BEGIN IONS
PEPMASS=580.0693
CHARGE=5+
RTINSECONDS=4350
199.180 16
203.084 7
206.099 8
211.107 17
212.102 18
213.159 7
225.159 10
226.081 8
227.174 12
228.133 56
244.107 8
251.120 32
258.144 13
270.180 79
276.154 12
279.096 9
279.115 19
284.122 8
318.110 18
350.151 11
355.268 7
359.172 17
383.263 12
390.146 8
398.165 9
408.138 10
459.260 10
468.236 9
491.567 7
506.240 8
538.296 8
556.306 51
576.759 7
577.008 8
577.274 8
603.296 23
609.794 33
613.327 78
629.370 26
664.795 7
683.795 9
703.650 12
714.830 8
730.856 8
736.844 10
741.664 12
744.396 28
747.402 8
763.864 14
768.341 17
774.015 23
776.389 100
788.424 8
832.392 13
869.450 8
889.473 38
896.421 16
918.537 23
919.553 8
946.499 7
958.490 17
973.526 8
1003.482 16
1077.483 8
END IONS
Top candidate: VQMFAPNADQMHVVNHC[Carbamidomethyl]EGKPTEEK 0.99
Mods: carbamidomethylation on C17
Elemental formula: C122H190N36O40S3
Monoisotopic mass: 2895.3102 Da
Share of listed intensity explained: 22%
Neutral mass: 2895.310 Da
Order not shown by the fragments: V1-Q2, N7-M11, N15-H16, C17-K20, P21-E23, E24-K25
Annotation:
b2: 228.133
y20+++: 774.015
y5: 603.296
b2-NH3: 211.107
b3: 359.172
y13++: 763.864
y2-H2O: 258.144
y14++: 832.392
y2: 276.154
y19+++: 741.664
MFA internal: 350.151
PNAD internal: 398.165
b4: 506.240
b5: 577.274
y9: 1077.483
y11++: 664.795

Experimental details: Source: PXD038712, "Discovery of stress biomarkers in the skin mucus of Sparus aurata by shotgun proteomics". Sampled organism(s): Sparus aurata. Conditions of this sample: material: skin mucus; treatment: hypoxia. Digestion of the proteins employed trypsin. The measurements were made on Q Exactive.